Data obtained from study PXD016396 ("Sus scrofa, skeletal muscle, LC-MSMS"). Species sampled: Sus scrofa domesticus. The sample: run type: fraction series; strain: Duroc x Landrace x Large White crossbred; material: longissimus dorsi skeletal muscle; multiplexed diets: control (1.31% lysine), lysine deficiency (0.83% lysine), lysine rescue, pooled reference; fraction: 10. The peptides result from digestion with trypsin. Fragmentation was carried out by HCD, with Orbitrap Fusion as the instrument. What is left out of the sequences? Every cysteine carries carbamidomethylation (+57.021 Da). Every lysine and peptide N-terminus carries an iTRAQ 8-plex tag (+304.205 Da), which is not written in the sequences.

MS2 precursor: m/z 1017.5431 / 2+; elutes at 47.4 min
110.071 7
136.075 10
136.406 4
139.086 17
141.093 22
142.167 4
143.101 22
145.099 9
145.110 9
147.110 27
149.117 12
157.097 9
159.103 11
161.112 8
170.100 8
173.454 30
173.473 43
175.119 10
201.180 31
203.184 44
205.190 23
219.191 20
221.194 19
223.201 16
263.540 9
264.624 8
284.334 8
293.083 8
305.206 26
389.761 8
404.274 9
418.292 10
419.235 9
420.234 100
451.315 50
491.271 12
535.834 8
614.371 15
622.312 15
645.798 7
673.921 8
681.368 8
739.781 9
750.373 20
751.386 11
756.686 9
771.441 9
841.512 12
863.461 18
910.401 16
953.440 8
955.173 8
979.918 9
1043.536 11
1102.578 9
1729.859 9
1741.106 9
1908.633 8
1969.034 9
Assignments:
451.32: y_1
614.37: y_2
841.51: y_4
420.23: b_1
491.27: b_2
622.31: b_3
750.37: b_4
863.46: b_5
136.08: imm Y
Putative IDs:
* N[+0.9840]AMQIQSDNLYK | firm
Modifications: deamidation on N1 | Molecular formula: C74[13C]14H144N22[15N]2O28S | Calculated mass: 2033.0713 Da | Error: +0.2 ppm | Matched intensity: 27% | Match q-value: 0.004 | Neutral mass: 2033.072 Da | Residues whose order the peaks leave open: Q6-D8, N9-L10